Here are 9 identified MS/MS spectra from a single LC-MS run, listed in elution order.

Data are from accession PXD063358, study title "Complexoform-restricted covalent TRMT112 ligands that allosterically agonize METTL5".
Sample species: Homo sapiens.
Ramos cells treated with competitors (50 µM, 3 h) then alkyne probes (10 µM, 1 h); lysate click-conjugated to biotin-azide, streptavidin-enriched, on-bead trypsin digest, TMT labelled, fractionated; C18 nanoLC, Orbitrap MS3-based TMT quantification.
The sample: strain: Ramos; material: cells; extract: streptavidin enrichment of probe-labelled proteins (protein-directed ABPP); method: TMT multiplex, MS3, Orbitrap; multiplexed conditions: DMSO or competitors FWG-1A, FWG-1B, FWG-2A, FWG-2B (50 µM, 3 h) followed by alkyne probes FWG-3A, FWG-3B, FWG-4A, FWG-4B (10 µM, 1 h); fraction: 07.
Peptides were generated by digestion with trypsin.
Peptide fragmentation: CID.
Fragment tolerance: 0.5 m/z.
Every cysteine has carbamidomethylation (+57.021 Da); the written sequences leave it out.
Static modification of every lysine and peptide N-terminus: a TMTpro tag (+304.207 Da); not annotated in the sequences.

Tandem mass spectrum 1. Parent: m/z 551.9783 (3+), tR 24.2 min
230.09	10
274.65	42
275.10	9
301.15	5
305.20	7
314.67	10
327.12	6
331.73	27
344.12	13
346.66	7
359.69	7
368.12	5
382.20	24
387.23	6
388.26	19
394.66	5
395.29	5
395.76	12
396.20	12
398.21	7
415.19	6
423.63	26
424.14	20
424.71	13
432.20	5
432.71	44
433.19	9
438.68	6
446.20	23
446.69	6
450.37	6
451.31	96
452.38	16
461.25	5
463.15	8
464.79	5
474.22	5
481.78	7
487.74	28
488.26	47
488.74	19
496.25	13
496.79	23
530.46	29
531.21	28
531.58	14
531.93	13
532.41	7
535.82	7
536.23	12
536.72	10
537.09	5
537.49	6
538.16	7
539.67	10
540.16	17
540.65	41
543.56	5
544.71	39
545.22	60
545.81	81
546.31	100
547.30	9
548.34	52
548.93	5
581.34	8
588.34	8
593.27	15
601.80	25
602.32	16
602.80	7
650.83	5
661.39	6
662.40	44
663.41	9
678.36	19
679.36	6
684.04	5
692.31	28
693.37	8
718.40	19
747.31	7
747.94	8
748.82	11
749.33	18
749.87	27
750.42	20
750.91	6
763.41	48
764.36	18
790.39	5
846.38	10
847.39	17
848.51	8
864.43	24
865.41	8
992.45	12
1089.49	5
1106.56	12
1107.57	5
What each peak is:
m/z 451.31: y1 +K
m/z 548.34: y2 +P
m/z 274.65: y2(2+)
m/z 662.40: y3 +N
m/z 331.73: y3(2+)
m/z 790.39: y4 +Q
m/z 395.76: y4(2+)
m/z 446.20: y5(2+) +T
m/z 481.78: y6(2+) +A
m/z 593.27: b3 +AGC
m/z 692.31: b4 +V
m/z 763.41: b5 +A
m/z 382.20: b5(2+)
m/z 864.43: b6 +T
m/z 432.71: b6(2+)
m/z 992.45: b7 +Q
m/z 496.79: b7(2+)
m/z 1106.56: b8 +N
m/z 846.38: b6-18
m/z 487.74: b7-18(2+)
m/z 1089.49: b8-17
m/z 544.71: b8-18(2+)
m/z 602.32: b9(2+) or y8-18(2+)
m/z 546.31: prec-18(3+)
m/z 452.38: y1 iso1
m/z 663.41: y3 iso1
m/z 693.37: b4 iso1
m/z 764.36: b5 iso1
m/z 865.41: b6 iso1
m/z 1107.57: b8 iso1
ID: AGCVATQNPK
Confidence: 99%
Could also be: none in contention
Molecular formula: C58[13C]14H122N16[15N]4O21S
Mass error: -2.1 ppm
Source protein: C-myc promoter-binding protein (DENND4A, Q7Z401)

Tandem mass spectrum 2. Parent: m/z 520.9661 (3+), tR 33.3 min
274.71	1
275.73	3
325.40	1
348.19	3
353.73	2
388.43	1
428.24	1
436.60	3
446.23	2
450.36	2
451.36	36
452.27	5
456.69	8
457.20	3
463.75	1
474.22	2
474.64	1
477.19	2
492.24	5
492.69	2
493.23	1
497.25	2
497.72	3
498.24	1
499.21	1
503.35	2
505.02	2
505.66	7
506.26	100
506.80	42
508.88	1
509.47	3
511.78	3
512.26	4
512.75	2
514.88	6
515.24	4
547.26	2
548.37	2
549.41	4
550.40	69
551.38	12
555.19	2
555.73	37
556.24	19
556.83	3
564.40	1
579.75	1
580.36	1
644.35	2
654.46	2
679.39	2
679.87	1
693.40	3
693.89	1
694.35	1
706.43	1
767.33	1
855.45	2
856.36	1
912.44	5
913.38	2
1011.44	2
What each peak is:
m/z 451.36: y1 +K
m/z 550.40: y2 +V
m/z 457.20: y5(2+) +HPE
m/z 549.41: b2 +DE
m/z 506.26: b6(2+)
m/z 555.73: b7(2+) +V
m/z 515.24: prec-18(3+)
m/z 452.27: y1 iso1
m/z 551.38: y2 iso1
ID: DEVHPEVK
Confidence: 90%
Could also be: DYSGQGVVK 5%
Molecular formula: C57[13C]14H115N13[15N]4O21
Mass error: -2.5 ppm
Source protein: Uncharacterized protein C8orf76 (C8orf76, Q96K31)

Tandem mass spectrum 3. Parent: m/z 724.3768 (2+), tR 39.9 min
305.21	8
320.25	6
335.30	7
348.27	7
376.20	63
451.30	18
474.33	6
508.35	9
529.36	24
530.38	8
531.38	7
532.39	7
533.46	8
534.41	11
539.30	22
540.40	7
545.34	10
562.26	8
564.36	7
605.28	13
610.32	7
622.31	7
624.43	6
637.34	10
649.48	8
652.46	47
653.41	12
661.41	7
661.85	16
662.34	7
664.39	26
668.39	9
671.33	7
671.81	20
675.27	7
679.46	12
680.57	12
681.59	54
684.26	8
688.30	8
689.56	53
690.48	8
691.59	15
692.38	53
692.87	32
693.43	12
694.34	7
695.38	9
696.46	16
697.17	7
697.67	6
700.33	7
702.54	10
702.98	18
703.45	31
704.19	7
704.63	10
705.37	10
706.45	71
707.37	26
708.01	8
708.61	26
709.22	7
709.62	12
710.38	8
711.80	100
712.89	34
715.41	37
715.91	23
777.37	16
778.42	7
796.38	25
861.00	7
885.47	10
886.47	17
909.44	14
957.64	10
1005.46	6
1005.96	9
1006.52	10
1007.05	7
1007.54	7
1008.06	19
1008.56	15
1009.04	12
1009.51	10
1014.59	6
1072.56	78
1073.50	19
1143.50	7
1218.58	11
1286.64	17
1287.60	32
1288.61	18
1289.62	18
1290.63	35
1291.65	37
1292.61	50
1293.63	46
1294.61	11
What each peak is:
m/z 376.20: y3 +NSR
m/z 562.26: y5 +AD
m/z 796.38: y7 +AY
m/z 909.44: y8 +L
m/z 1072.56: y9 +Y
m/z 539.30: b2 +AY
m/z 652.46: b3 +L
m/z 886.47: b5 +AY
m/z 957.64: b6 +A
m/z 705.37: b4-18
m/z 348.27: a1
m/z 624.43: a3
m/z 695.38: a4
m/z 715.41: prec-18(2+)
m/z 540.40: b2 iso1
m/z 653.41: b3 iso1
m/z 1073.50: y9 iso1
ID: AYLAYADNSR
Confidence: 99%
Could also be: none in contention
Molecular formula: C58[13C]7H99N15[15N]2O20
Mass error: -2.6 ppm
Source protein: Serine/threonine-protein kinase ATR (ATR, Q13535)

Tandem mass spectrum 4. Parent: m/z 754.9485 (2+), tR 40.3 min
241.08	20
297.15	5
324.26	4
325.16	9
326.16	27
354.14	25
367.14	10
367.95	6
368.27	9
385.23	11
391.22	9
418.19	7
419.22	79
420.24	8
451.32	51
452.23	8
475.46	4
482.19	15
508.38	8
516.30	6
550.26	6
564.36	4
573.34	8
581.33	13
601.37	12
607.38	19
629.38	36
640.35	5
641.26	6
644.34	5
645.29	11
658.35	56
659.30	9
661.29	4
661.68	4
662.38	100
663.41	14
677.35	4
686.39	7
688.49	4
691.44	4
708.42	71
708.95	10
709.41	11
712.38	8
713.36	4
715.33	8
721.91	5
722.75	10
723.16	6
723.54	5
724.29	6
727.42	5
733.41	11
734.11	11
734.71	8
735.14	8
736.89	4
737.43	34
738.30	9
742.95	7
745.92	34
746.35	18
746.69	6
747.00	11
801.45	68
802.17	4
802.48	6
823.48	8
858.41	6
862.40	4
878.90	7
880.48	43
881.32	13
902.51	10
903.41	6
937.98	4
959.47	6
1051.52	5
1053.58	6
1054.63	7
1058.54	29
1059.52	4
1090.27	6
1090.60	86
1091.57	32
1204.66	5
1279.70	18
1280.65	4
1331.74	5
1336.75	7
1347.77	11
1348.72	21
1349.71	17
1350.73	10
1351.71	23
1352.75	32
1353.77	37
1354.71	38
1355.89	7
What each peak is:
m/z 451.32: y1 +K
m/z 550.26: y2 +V
m/z 607.38: y3 +G
m/z 708.42: y4 +T
m/z 823.48: y5 +D
m/z 880.48: y6 +G
m/z 1090.60: y8 +PI
m/z 419.22: b1 +N
m/z 516.30: b2 +P
m/z 629.38: b3 +I
m/z 686.39: b4 +G
m/z 801.45: b5 +D
m/z 902.51: b6 +T
m/z 959.47: b7 +G
m/z 1058.54: b8 +V
m/z 691.44: y4-17
m/z 862.40: y6-18
m/z 391.22: a1
m/z 601.37: a3
m/z 745.92: prec-18(2+)
m/z 420.24: b1 iso1
m/z 452.23: y1 iso1
m/z 881.32: y6 iso1
m/z 903.41: b6 iso1
m/z 1059.52: b8 iso1
m/z 1091.57: y8 iso1
ID: NPIGDTGVK
Confidence: 99%
Could also be: none in contention
Molecular formula: C54[13C]14H115N13[15N]4O20
Mass error: -2.0 ppm
Source protein: NACHT, LRR and PYD domains-containing protein 7 (NLRP7, Q8WX94)

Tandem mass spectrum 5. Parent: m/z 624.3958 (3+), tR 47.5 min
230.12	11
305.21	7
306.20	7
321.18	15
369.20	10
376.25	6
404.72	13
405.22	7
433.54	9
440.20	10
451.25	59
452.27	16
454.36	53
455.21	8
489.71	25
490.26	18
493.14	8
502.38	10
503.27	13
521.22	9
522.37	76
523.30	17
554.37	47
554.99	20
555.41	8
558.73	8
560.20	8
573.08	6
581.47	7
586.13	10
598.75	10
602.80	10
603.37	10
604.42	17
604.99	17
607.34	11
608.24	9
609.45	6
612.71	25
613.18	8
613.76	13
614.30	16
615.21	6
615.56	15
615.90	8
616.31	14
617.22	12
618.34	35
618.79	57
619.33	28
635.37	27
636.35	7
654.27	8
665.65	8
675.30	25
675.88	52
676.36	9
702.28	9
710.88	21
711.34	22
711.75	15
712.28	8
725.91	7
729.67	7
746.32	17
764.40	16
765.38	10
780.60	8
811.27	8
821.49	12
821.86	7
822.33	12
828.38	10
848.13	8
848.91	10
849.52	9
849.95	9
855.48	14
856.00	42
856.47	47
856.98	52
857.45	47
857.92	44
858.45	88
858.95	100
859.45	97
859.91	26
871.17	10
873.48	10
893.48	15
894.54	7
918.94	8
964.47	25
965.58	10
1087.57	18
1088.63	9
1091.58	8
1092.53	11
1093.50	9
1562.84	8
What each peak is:
m/z 451.25: y1 +K
m/z 522.37: y2 +A
m/z 635.37: y3 +L
m/z 764.40: y4 +E
m/z 893.48: y5 +E
m/z 964.47: y6 +A
m/z 369.20: b1(2+) +K
m/z 404.72: b2(2+) +A
m/z 454.36: b3(2+) +V
m/z 489.71: b4(2+) +A
m/z 554.37: b5(2+) +E
m/z 675.88: b7(2+) +EL
m/z 711.34: b8(2+) +A
m/z 558.73: y8-18(2+)
m/z 780.60: a2
m/z 452.27: y1 iso1
m/z 523.30: y2 iso1
m/z 636.35: y3 iso1
m/z 765.38: y4 iso1
m/z 894.54: y5 iso1
m/z 965.58: y6 iso1
ID: KAVAEELAK
Confidence: 99%
Could also be: none in contention
Molecular formula: C66[13C]21H150N14[15N]6O23
Mass error: -2.9 ppm
Source protein: FAST kinase domain-containing protein 4 (TBRG4, Q969Z0)

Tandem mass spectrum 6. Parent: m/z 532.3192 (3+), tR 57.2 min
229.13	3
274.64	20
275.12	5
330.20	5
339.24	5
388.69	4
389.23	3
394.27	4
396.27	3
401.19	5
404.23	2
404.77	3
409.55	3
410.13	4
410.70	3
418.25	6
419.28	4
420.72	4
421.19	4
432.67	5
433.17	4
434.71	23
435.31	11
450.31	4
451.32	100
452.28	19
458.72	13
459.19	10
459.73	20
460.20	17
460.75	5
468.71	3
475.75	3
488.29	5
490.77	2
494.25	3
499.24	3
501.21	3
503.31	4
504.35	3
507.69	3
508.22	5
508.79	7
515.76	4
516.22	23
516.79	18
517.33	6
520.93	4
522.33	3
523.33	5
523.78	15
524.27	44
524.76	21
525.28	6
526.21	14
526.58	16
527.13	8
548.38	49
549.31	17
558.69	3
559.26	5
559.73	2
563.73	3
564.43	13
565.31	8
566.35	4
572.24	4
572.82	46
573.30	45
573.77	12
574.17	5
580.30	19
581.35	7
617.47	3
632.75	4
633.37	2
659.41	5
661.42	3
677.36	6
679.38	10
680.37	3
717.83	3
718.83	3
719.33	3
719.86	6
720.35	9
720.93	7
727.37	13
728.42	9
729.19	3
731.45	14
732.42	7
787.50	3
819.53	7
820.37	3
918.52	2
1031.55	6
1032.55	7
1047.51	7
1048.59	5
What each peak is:
m/z 451.32: y1 +K
m/z 548.38: y2 +P
m/z 274.64: y2(2+)
m/z 1031.55: y6
m/z 516.22: y6(2+)
m/z 404.23: b1 +V
m/z 564.43: b2 +C
m/z 1047.51: b6
m/z 524.27: b6(2+)
m/z 572.82: b7(2+) +P
m/z 459.73: b5(2+) or y5(2+)
m/z 526.58: prec-18(3+)
m/z 452.28: y1 iso1
m/z 549.31: y2 iso1
m/z 1048.59: b6 iso1
ID: VCLIQEPK
Confidence: 95%
Could also be: none in contention
Molecular formula: C59[13C]14H125N13[15N]4O19S
Mass error: -3.2 ppm
Source protein: SURP and G-patch domain-containing protein 2 (SUGP2, Q8IX01)

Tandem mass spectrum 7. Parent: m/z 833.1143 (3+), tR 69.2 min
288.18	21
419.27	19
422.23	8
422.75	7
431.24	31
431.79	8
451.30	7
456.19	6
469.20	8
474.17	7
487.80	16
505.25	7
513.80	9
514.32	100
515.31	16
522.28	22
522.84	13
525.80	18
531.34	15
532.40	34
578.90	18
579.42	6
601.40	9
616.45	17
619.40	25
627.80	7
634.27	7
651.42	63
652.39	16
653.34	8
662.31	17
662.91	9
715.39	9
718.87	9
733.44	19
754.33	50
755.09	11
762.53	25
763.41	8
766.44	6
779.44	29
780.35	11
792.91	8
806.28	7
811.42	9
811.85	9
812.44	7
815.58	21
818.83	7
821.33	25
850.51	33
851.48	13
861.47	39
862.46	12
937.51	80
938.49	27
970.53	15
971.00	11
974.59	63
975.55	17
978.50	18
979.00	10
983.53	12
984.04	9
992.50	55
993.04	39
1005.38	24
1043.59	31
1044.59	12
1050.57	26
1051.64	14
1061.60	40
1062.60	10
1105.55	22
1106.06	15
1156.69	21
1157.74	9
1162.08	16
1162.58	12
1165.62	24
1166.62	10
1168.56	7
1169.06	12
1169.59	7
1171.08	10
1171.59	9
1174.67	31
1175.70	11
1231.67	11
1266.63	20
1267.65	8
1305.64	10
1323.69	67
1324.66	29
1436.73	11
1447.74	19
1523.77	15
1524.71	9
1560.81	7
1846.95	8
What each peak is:
m/z 288.18: y2 +LR
m/z 514.32: y4 +PE
m/z 651.42: y5 +H
m/z 779.44: y6 +Q
m/z 850.51: y7 +A
m/z 937.51: y8 +S
m/z 469.20: y8(2+)
m/z 1050.57: y9 +I
m/z 525.80: y9(2+)
m/z 1165.62: y10 +D
m/z 1266.63: y11 +T
m/z 1323.69: y12 +G
m/z 662.31: y12(2+)
m/z 1436.73: y13 +I
m/z 718.87: y13(2+)
m/z 1523.77: y14 +S
m/z 762.53: y14(2+)
m/z 818.83: y15(2+) +L
m/z 419.27: b1 +N
m/z 532.40: b2 +I
m/z 619.40: b3 +S
m/z 733.44: b4 +N
m/z 861.47: b5 +Q
m/z 431.24: b5(2+)
m/z 974.59: b6 +L
m/z 1061.60: b7 +S
m/z 1174.67: b8 +I
m/z 1231.67: b9 +G
m/z 1447.74: b11 +TD
m/z 1560.81: b12 +I
m/z 1846.95: b15 +SAQ
m/z 992.50: b16(2+) +H
m/z 1105.55: b18(2+) +PE
m/z 1162.08: b19(2+) +L
m/z 1305.64: y12-18
m/z 601.40: b3-18
m/z 1043.59: b7-18
m/z 1156.69: b8-18
m/z 815.58: b13-18(2+)
m/z 715.39: b4-18 or b11-18(2+)
m/z 983.53: y18(2+) or b16-18(2+)
m/z 652.39: y5 iso1
m/z 780.35: y6 iso1
m/z 851.48: y7 iso1
m/z 862.46: b5 iso1
m/z 938.49: y8 iso1
m/z 975.55: b6 iso1
m/z 1051.64: y9 iso1
m/z 1062.60: b7 iso1
m/z 1157.74: b8-18 iso1
m/z 1166.62: y10 iso1
m/z 1175.70: b8 iso1
m/z 1267.65: y11 iso1
m/z 1324.66: y12 iso1
m/z 1524.71: y14 iso1
ID: NISNQLSIGTDISAQHPELR
Confidence: 99%
Could also be: none in contention
Molecular formula: C100[13C]7H178N30[15N]2O36
Mass error: -1.9 ppm
Source protein: Secernin-2 (SCRN2, Q96FV2)

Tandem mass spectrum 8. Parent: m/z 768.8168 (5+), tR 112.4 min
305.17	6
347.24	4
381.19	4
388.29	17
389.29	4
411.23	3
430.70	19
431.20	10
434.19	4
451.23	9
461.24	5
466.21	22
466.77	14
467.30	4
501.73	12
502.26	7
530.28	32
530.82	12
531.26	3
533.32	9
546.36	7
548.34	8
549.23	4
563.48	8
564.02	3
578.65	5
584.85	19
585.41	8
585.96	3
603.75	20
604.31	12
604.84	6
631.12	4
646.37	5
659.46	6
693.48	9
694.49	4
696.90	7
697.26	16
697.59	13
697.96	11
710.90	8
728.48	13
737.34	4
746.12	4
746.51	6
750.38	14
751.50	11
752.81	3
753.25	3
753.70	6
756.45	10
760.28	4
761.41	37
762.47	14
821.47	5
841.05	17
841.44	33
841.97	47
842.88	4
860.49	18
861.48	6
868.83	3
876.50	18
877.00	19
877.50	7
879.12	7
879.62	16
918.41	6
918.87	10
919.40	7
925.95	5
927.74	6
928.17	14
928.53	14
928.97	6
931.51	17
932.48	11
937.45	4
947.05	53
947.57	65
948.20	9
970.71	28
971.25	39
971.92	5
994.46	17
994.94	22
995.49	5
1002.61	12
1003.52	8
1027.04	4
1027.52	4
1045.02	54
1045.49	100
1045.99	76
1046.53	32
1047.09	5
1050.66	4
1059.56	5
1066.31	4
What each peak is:
m/z 918.87: y16(2+)
m/z 1045.49: y19(2+) +PGV
m/z 697.26: y19(3+)
m/z 841.44: y20(3+) +K
m/z 947.05: y23(3+) +GM(ox)I
m/z 970.71: y24(3+) +A
m/z 434.19: b1 +E
m/z 533.32: b2 +V
m/z 646.37: b3 +L
m/z 761.41: b4 +D
m/z 860.49: b5 +V
m/z 931.51: b6 +A
m/z 1002.61: b7 +A
m/z 1059.56: b8 +G
m/z 876.50: b11(2+) +M(ox)IK
m/z 762.47: b4 iso1
m/z 861.48: b5 iso1
m/z 932.48: b6 iso1
m/z 1003.52: b7 iso1
ID: EVLDVAAGM(ox)IKPGVTTEEIDHAVHLACIAR
Confidence: 98%
Could also be: none in contention
Molecular formula: C155[13C]14H281N41[15N]4O51S2
Mass error: -2.5 ppm
Source protein: Methionine aminopeptidase 1 (METAP1, P53582)

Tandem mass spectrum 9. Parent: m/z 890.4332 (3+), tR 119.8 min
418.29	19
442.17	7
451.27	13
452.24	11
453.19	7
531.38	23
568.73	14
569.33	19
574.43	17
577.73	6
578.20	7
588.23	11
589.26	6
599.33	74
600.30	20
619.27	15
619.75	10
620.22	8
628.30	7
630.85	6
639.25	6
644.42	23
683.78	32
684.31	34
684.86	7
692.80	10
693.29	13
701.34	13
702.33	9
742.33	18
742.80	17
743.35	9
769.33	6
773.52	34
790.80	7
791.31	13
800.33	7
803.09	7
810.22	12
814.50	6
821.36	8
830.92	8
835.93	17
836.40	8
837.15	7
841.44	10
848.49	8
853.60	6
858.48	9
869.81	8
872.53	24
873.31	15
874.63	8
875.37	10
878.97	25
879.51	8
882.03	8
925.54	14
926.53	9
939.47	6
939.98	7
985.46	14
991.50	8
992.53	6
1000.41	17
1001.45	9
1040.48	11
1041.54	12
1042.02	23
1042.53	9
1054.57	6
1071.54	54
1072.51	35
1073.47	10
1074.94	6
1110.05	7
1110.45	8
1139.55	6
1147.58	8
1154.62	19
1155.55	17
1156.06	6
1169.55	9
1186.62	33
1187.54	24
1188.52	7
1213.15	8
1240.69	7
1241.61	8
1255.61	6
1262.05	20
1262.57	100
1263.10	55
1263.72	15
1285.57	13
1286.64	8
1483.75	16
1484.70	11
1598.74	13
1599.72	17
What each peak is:
m/z 588.23: y5
m/z 701.34: y6 +L
m/z 814.50: y7 +I
m/z 1071.54: y9 +PC
m/z 1186.62: y10 +D
m/z 1285.57: y11 +V
m/z 599.33: b2 +FM(ox)
m/z 991.50: b6
m/z 1154.62: b7 +Y
m/z 1255.61: b8 +T
m/z 1483.75: b10 +EV
m/z 742.33: b10(2+)
m/z 1598.74: b11 +D
m/z 848.49: b12(2+) +P
m/z 985.46: b14(2+) +CI
m/z 1041.54: b15(2+) +L
m/z 1262.57: b19(2+)
m/z 684.31: y6-17
m/z 1054.57: y9-17
m/z 872.53: b5-18
m/z 600.30: b2 iso1
m/z 992.53: b6 iso1
m/z 1072.51: y9 iso1
m/z 1187.54: y10 iso1
m/z 1286.64: y11 iso1
m/z 1484.70: b10 iso1
ID: FM(ox)PPPTYTEVDPCILNNNVQ
Confidence: 99%
Could also be: none in contention
Molecular formula: C112[13C]7H182N26[15N]2O37S2
Mass error: -2.2 ppm
Source protein: Thioredoxin-interacting protein (TXNIP, Q9H3M7)